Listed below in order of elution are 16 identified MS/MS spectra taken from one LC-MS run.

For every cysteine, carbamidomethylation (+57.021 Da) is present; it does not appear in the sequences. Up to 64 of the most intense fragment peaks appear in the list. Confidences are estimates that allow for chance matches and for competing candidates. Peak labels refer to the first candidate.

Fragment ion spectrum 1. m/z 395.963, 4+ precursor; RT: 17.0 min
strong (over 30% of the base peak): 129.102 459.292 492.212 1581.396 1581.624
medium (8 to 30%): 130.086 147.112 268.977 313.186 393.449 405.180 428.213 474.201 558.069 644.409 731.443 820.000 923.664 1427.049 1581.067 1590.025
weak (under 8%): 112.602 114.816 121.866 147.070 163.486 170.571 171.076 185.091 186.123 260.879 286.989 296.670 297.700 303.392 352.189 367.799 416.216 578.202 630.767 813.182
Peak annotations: 147.11 [y1+], 459.29 [y4+], 644.41 [y6+], 731.44 [y7+], 405.18 [b3+], 492.21 [b4+], 129.10 [y1-H2O+], 130.09 [y1-NH3+], 428.21 [b4-CH4SO+], 474.20 [b4-H2O+], 313.19 [int KPS]
Peptide candidates:
* KM[Oxidation]ESLGSTSGKPSKK	fairly high
Elemental formula: C65H117N19O24S

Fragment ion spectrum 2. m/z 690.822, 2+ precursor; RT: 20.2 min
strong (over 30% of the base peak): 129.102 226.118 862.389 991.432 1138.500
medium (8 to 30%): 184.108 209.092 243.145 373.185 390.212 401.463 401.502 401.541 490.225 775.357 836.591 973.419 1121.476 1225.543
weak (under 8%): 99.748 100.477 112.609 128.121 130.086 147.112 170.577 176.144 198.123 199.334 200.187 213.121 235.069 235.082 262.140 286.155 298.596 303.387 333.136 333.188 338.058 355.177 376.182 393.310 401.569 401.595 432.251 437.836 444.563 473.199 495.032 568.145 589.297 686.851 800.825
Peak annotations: 147.11 [y1+], 262.14 [y2+], 376.18 [y3+], 490.23 [y4+], 589.30 [y5+], 775.36 [y7+], 862.39 [y8+], 991.43 [y9+], 1138.50 [y10+], 243.15 [b2+], 390.21 [b3+], 129.10 [y1-H2O+], 130.09 [y1-NH3+], 473.20 [y4-NH3+], 973.42 [y9-H2O+], 1121.48 [y10-NH3+], 226.12 [b2-NH3+], 373.19 [b3-NH3+]
Peptide candidates:
* NKFESGEVNNDK	high
Elemental formula: C57H89N17O23

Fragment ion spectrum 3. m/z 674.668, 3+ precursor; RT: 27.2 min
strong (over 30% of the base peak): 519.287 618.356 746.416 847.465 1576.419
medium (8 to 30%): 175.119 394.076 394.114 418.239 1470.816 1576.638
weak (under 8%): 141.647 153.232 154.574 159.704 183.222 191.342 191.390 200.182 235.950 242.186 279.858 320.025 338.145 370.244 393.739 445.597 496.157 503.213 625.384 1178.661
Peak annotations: 175.12 [y1+], 418.24 [y4+], 519.29 [y5+], 618.36 [y6+], 746.42 [y7+], 847.47 [y8+], 242.19 [b2+], 370.24 [b3+]
Peptide candidates:
* IKQDAVDSGNM[Oxidation]TQVTATAR	fairly high
Elemental formula: C81H140N26O32S

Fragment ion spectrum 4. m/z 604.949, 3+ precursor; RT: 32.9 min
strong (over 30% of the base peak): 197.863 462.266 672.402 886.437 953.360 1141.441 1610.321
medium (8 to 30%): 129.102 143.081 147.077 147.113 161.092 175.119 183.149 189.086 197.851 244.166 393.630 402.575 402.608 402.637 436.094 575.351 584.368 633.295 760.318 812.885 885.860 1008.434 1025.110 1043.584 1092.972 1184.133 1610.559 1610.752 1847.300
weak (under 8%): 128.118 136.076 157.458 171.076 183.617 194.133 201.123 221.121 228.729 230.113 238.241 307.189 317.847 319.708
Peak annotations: 175.12 [y1+], 462.27 [y4+], 575.35 [y5+], 672.40 [y6+], 812.89 [y14++], 189.09 [b2+], 633.30 [b6+], 1141.44 [b10+], 171.08 [b2-H2O+], 161.09 [a2+], 136.08 [immonium Y]
Peptide candidates:
* STSSNRYDDDPITVSR	fairly high
Elemental formula: C73H117N23O31

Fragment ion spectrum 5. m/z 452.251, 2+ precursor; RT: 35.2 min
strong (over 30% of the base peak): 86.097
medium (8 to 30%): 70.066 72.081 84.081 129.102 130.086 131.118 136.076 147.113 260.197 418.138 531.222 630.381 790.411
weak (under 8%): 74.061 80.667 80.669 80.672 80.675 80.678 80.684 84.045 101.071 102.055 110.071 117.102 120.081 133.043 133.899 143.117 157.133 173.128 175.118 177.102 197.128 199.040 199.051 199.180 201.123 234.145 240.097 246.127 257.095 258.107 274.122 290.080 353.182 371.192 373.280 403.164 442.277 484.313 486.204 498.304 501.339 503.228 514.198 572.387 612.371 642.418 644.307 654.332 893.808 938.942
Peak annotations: 147.11 [y1+], 260.20 [y2+], 373.28 [y3+], 501.34 [y4+], 630.38 [y5+], 790.41 [y6+], 274.12 [b2+], 403.16 [b3+], 531.22 [b4+], 644.31 [b5+], 129.10 [y1-H2O+], 130.09 [y1-NH3+], 484.31 [y4-NH3+], 612.37 [y5-H2O+], 514.20 [b4-NH3+], 246.13 [a2+], 503.23 [a4+], 240.10 [int EQ-H2O], 258.11 [int EQ], 290.08 [int CE], 353.18 [int EQL-H2O], 371.19 [int EQL], 418.14 [int CEQ], 84.05 [immonium E-H2O], 84.08 [immonium K-NH3], 86.10 [immonium L/I], 101.07 [immonium Q], 102.06 [immonium E], 133.04 [immonium C(cam)]
Peptide candidates:
* LCEQLIK	high
Elemental formula: C39H70N10O12S

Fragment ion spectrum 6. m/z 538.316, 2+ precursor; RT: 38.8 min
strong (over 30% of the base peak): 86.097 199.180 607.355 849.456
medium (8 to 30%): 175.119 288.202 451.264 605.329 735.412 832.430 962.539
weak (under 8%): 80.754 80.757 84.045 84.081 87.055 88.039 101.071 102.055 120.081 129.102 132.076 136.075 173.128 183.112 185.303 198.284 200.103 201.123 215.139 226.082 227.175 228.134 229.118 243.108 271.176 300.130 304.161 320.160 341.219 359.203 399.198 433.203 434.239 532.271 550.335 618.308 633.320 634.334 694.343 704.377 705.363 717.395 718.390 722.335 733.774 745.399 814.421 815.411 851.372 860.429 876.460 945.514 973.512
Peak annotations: 175.12 [y1+], 288.20 [y2+], 451.26 [y3+], 550.34 [y4+], 607.36 [y5+], 735.41 [y6+], 849.46 [y7+], 962.54 [y8+], 227.18 [b2+], 341.22 [b3+], 271.18 [y2-NH3+], 434.24 [y3-NH3+], 718.39 [y6-NH3+], 832.43 [y7-NH3+], 945.51 [y8-NH3+], 199.18 [a2+], 228.13 [int IN], 243.11 [int NQ], 300.13 [int NQG], 320.16 [int GVY], 399.20 [int NQGV], 84.05 [immonium Q-NH3], 86.10 [immonium L/I], 87.06 [immonium N], 101.07 [immonium Q], 136.08 [immonium Y]
Peptide candidates:
* IINQGVYIR	high
Elemental formula: C49H82N14O13

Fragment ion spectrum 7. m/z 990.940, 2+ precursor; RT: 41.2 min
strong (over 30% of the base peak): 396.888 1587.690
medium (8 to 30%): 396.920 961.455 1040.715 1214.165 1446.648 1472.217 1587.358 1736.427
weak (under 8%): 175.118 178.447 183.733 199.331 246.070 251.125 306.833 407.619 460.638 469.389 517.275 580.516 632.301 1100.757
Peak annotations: 175.12 [y1+], 517.28 [y4+], 632.30 [y5+], 961.46 [y8+], 1446.65 [y12+]
Peptide candidates:
* TSVSCFSNHSIEDNIDR	fairly high
Elemental formula: C80H125N25O32S

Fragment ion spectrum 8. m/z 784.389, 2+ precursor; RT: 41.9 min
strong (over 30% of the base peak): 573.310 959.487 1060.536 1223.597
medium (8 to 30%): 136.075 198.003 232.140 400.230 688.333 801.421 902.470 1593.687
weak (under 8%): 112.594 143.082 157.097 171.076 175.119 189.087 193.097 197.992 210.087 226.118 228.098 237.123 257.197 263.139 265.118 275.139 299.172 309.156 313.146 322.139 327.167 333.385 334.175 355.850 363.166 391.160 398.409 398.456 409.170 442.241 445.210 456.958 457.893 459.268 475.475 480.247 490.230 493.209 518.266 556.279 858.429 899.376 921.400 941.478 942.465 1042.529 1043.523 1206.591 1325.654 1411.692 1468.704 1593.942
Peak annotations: 175.12 [y1+], 232.14 [y2+], 459.27 [y4+], 573.31 [y5+], 688.33 [y6+], 801.42 [y7+], 902.47 [y8+], 959.49 [y9+], 480.25 [y9++], 1060.54 [y10+], 1223.60 [y11+], 1411.69 [y13+], 1468.70 [y14+], 157.10 [b2+], 442.24 [y4-NH3+], 556.28 [y5-NH3+], 941.48 [y9-H2O+], 942.47 [y9-NH3+], 1042.53 [y10-H2O+], 226.12 [b3-H2O+], 327.17 [b4-H2O+], 490.23 [b5-H2O+], 171.08 [int ST-H2O], 189.09 [int ST], 237.12 [int TY-CO], 265.12 [int TY], 322.14 [int YTG], 409.17 [int GSTY], 136.08 [immonium Y]
Peptide candidates:
* VGSTYTGTLDNNLGR	high
Elemental formula: C65H106N20O25

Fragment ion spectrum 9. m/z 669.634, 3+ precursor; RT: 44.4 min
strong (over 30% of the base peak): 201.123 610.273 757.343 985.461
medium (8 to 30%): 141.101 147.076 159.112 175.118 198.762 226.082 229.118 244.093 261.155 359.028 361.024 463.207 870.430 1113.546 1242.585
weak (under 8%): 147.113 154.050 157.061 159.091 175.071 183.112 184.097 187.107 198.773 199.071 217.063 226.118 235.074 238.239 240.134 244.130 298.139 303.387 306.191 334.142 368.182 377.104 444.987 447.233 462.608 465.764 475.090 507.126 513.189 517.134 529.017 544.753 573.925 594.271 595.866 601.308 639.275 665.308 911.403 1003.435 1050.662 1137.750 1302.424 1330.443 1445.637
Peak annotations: 147.11 [y1+], 261.16 [y2+], 447.23 [y3+], 594.27 [y4+], 665.31 [y5+], 1445.64 [y11+], 229.12 [b2+], 244.13 [y2-NH3+], 601.31 [y5-CH4SO+], 298.14 [b3-H2O+], 201.12 [a2+], 334.14 [int SM[Oxidation]V], 159.09 [immonium W]
Peptide candidates:
* DLSM[Oxidation]VCNHQIQAM[Oxidation]WNK	fairly high
Elemental formula: C83H131N25O27S3
Probable co-eluting peptide: SSSVDSSNEKDIFFQCR/3 at m/z 669.30, with 175.07 [b2+], 175.12 [y1+], 463.21 [y3+], 610.27 [y4+], 757.34 [y5+], 870.43 [y6+], 985.46 [y7+], 1113.55 [y8+], 1242.59 [y9+]

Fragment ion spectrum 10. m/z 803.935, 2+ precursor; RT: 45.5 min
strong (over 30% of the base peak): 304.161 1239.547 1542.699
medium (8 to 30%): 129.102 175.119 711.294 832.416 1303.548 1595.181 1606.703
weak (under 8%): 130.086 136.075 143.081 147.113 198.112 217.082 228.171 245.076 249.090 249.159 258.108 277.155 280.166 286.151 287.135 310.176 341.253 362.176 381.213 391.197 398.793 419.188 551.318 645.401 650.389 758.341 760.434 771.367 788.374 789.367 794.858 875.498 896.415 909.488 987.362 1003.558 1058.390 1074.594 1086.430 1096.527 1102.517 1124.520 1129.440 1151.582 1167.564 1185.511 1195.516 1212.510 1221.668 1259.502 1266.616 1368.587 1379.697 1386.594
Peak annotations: 147.11 [y1+], 310.18 [y2+], 381.21 [y3+], 551.32 [y5+], 650.39 [y6+], 909.49 [y8+], 1151.58 [y10+], 1266.62 [y11+], 1379.70 [y12+], 228.17 [b2+], 341.25 [b3+], 129.10 [y1-H2O+], 130.09 [y1-NH3+], 136.08 [immonium Y]
Peptide candidates:
* VKIDQNCVVGLAYK	fairly high
Elemental formula: C71H119N19O21S
Probable co-eluting peptide: AADEFAQETWAIKK/2 at m/z 804.41, with 143.08 [b2+], 258.11 [b3+], 875.50 [y7+], 1003.56 [y8+], 1074.59 [y9+], 1221.67 [y10+]

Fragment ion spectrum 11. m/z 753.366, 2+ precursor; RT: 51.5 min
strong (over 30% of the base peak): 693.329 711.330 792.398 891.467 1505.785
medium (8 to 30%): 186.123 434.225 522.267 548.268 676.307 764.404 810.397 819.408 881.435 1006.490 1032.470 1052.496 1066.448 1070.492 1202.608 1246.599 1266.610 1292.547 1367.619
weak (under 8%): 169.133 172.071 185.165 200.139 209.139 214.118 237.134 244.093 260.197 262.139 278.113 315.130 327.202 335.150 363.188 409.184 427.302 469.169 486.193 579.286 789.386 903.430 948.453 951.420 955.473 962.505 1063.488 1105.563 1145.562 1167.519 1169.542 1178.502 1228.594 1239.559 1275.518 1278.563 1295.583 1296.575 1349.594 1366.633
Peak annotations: 335.15 [y2+], 951.42 [y8+], 1066.45 [y9+], 327.20 [b3+], 185.17 [a2+]
Peptide candidates:
* LVNIDSSDIVDCR	fairly high
Elemental formula: C61H104N18O24S
Probable co-eluting peptide: HVGDLGNVVAGADGNAVYNATDK/3 at m/z 753.03, with 237.13 [b2+], 262.14 [y2+], 363.19 [y3+], 409.18 [b4+], 434.23 [y4+], 522.27 [b5+], 548.27 [y5+], 579.29 [b6+], 693.33 [b7+], 711.33 [y6+], 792.40 [b8+], 810.40 [y7+], 881.44 [y8+], 891.47 [b9+], 962.51 [b10+], 1052.50 [y10+], 1295.58 [y13+]

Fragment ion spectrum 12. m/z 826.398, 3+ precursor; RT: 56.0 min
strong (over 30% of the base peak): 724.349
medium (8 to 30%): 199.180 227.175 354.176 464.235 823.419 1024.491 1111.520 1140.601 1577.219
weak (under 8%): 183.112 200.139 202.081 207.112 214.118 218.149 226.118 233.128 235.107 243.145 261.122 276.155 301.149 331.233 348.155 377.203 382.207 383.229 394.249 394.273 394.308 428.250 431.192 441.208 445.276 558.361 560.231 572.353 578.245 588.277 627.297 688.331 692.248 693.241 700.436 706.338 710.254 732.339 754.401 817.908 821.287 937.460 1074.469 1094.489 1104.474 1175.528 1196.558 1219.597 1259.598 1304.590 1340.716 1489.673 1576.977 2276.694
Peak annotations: 276.16 [y2+], 377.20 [y3+], 464.24 [y4+], 627.30 [y5+], 724.35 [y6+], 823.42 [y7+], 937.46 [y8+], 1024.49 [y9+], 1111.52 [y10+], 1489.67 [y14+], 227.18 [b2+], 754.40 [b7+], 1219.60 [b12+], 706.34 [y6-H2O+], 1094.49 [y10-NH3+], 383.23 [b4-H2O+], 199.18 [a2+], 202.08 [int SN], 207.11 [int SF-CO], 214.12 [int NV], 226.12 [int PQ], 233.13 [int PY-CO], 235.11 [int SF], 261.12 [int PY], 301.15 [int SNV], 348.16 [int PYS], 354.18 [int PQQ], 441.21 [int SPQQ], 578.25 [int PYSTE], 588.28 [int PQQSF]
Peptide candidates:
* IISSPQQSFGSSFSSNVPYSTEK	high
Elemental formula: C109H165N27O39

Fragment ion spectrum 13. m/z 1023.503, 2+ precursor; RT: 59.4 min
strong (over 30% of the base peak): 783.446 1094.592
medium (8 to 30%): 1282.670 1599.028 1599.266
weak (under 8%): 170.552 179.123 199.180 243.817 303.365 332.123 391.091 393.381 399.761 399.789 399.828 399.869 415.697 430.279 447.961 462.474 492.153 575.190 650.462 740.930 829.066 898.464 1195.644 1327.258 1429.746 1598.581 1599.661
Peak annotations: 430.28 [y4+], 783.45 [y7+], 898.46 [y8+], 1094.59 [y10+], 1195.64 [y11+], 1282.67 [y12+], 1429.75 [y13+], 199.18 [a2+], 391.09 [int DDC]
Peptide candidates:
* ILDDCFSTPVDPQQAAIR	fairly high
Elemental formula: C88H140N24O30S

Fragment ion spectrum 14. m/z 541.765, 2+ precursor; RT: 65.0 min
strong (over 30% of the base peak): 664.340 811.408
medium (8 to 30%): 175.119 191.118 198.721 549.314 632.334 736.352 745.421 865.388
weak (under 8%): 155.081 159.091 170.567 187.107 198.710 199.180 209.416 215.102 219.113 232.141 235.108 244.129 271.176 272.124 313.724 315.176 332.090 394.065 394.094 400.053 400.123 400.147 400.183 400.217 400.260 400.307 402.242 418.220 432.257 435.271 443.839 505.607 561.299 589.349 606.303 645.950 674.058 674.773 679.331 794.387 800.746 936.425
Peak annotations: 175.12 [y1+], 435.27 [y3+], 549.31 [y4+], 664.34 [y5+], 811.41 [y6+], 272.12 [b3+], 271.18 [y2-NH3+], 794.39 [y6-NH3+], 244.13 [a3+], 187.11 [int DV-CO], 215.10 [int DV]
Peptide candidates:
* GDVFDNFLR	high
Elemental formula: C49H71N13O15

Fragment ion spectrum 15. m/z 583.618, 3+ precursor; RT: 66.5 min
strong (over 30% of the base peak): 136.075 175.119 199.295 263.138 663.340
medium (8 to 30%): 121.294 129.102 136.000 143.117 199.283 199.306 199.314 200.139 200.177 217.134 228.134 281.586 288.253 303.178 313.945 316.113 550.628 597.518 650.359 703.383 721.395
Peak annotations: 175.12 [y1+], 303.18 [y2+], 650.36 [y5+], 721.40 [y6+], 228.13 [b2+], 703.38 [y6-H2O+], 200.14 [a2+], 316.11 [int DEA]
Peptide candidates:
* NIDEALQDEASFLQR	fairly high
Elemental formula: C74H117N21O28

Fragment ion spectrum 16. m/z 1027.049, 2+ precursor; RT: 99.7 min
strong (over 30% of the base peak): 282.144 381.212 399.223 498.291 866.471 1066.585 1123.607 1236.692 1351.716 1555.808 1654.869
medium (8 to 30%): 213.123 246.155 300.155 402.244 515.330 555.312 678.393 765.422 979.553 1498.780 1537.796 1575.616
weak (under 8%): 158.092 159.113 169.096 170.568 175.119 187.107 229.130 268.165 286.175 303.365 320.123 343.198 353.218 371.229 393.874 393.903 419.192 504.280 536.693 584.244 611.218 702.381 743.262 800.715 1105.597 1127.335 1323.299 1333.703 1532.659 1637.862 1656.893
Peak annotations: 175.12 [y1+], 246.16 [y2+], 402.24 [y4+], 515.33 [y5+], 678.39 [y6+], 765.42 [y7+], 866.47 [y8+], 979.55 [y9+], 1066.59 [y10+], 1123.61 [y11+], 1236.69 [y12+], 1351.72 [y13+], 1498.78 [y14+], 1555.81 [y15+], 1654.87 [y16+], 213.12 [b2+], 300.16 [b3+], 399.22 [b4+], 498.29 [b5+], 555.31 [b6+], 702.38 [b7+], 158.09 [y1-NH3+], 229.13 [y2-NH3+], 1105.60 [y11-H2O+], 1333.70 [y13-H2O+], 1537.80 [y15-H2O+], 1637.86 [y16-NH3+], 282.14 [b3-H2O+], 381.21 [b4-H2O+], 371.23 [a4+], 159.11 [int VS-CO], 169.10 [int VS-H2O], 187.11 [int VS], 268.17 [int VSV-H2O], 286.18 [int VSV], 320.12 [int GFD], 343.20 [int SVVG], 419.19 [int VGFD]
Peptide candidates:
* [Acetyl]-AVSVVGFDIGSLTSYIGVAR	high
Elemental formula: C93H149N23O29

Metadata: The biological material was derived from Schistosoma mansoni. Conditions of this sample: material: esophageal fragment of adult worm; time: adult, 45 days after mouse infection. Proteolytic enzyme: trypsin. MS used: Q Exactive HF.